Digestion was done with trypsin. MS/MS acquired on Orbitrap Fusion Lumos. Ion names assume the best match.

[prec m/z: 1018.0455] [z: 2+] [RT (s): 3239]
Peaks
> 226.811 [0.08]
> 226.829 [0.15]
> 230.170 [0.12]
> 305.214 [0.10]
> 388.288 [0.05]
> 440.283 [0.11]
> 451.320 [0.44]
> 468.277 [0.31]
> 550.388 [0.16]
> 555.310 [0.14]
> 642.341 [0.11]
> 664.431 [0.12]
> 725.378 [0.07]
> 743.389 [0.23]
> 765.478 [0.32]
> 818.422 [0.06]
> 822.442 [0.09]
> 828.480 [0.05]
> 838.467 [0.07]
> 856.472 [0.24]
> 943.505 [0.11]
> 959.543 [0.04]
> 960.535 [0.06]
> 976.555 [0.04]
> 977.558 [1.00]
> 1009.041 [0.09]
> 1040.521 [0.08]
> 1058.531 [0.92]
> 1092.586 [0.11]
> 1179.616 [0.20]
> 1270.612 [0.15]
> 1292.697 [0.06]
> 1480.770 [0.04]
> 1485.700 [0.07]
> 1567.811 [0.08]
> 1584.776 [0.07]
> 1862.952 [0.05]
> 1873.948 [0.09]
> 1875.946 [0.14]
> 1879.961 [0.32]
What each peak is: tag ion at 305.21; a1 at 440.28; y1 at 451.32; b1 at 468.28; y2 at 550.39; b2 at 555.31; b3 at 642.34; y3 at 664.43; b4-H2O at 725.38; b4 at 743.39; y4 at 765.48; a5 at 828.48; b5-H2O at 838.47; b5 at 856.47; b6 at 943.51; y6-H2O at 959.54; y6-NH3 at 960.54; y6 at 977.56; precursor-H2O^2+ at 1009.04; b7-H2O at 1040.52; b7 at 1058.53; y7 at 1092.59; y8 at 1179.62; b9 at 1270.61; y9 at 1292.70; y11 at 1480.77; b11 at 1485.70; y12 at 1567.81; b12 at 1584.78
Ranked matches: {"[TMTpro]-YSSTISDPDTNVK[TMTpro]": 0.99}
PTMs: a TMTpro tag on the N-terminus and a TMTpro tag on K13
Mass error: -0.1 ppm
Intensity explained: 82%
Cleavages seen: 11 of 12
Observed mass: 2034.076 Da